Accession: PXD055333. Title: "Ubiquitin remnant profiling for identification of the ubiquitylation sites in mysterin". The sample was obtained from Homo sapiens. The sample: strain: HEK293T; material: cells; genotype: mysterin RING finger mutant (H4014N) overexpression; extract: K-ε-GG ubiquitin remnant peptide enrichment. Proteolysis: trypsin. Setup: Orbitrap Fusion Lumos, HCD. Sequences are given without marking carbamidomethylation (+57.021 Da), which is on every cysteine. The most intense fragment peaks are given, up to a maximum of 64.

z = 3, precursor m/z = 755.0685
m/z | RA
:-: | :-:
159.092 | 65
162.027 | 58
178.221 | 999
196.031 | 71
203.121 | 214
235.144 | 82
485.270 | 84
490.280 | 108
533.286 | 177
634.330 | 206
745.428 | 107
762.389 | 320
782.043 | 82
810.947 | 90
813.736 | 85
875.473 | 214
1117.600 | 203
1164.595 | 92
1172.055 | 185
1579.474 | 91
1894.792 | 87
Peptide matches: {"VMENGLLFK[GG]ELLQTPNFR": "90%"}
PTMs: a diglycine remnant of ubiquitin on K9
Elemental formula: C102H163N27O29S
Calculated monoisotopic mass: 2262.1831 Da
Mass error: +0.3 ppm
Matched intensity: 39%
Bond coverage: 5 of 17
Protein: Glycerol-3-phosphate dehydrogenase 1-like protein (GPD1L, Q8N335)
Location: 172-189
Fragment annotation: a2+ 203.12 | internal K[GG]EL 485.27 | y4+ 533.29 | y5+ 634.33 | y6+ 762.39 | y7+ 875.47 | y9+ 1117.60